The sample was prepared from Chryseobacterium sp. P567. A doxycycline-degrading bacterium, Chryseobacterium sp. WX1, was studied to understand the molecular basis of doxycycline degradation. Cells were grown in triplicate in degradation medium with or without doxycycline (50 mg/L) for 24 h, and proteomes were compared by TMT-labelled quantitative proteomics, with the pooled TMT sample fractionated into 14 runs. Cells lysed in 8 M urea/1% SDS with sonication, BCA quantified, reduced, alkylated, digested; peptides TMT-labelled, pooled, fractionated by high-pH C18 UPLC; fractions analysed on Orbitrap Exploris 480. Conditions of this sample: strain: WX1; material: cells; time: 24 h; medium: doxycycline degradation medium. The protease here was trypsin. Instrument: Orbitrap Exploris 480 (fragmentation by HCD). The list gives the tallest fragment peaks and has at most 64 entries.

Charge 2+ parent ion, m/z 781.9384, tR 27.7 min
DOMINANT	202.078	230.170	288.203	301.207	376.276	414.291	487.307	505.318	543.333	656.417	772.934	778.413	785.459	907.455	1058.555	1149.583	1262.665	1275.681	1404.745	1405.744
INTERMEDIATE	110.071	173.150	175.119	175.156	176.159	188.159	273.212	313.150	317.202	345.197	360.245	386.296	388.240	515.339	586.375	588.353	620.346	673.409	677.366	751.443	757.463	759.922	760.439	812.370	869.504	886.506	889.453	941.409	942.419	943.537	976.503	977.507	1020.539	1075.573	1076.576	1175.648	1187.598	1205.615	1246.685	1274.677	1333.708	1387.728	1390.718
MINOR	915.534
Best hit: (+229.16)-AIELETGDEK(+229.16)
Match probability: 99%
Also possible: none
Modifications: a TMT 6/10/11-plex tag on the N-terminus and a TMT 6/10/11-plex tag on K10
Formula: C62[13C]8H117N13[15N]2O24
Calculated monoisotopic mass: 1561.8605 Da
Precursor mass error: +1.1 ppm
Intensity explained: 56%
Backbone bonds with an ion: 9 of 9
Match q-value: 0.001
Observed mass: 1561.862 Da
Order not shown by the fragments: none
Peak assignments: 230.17 is whole tag, 273.21 is a1, 301.21 is b1, 376.28 is y1, 386.30 is a2, 414.29 is b2, 487.31 is y2-H2O, 505.32 is y2, 515.34 is a3, 543.33 is b3, 620.35 is y3, 656.42 is b4, 677.37 is y4, 757.46 is a5, 772.93 is precursor-H2O^2+, 778.41 is y5, 785.46 is b5, 886.51 is b6, 889.45 is y6-H2O, 907.46 is y6, 915.53 is a7, 943.54 is b7, 1020.54 is y7, 1058.56 is b8, 1149.58 is y8, 1187.60 is b9, 1262.67 is y9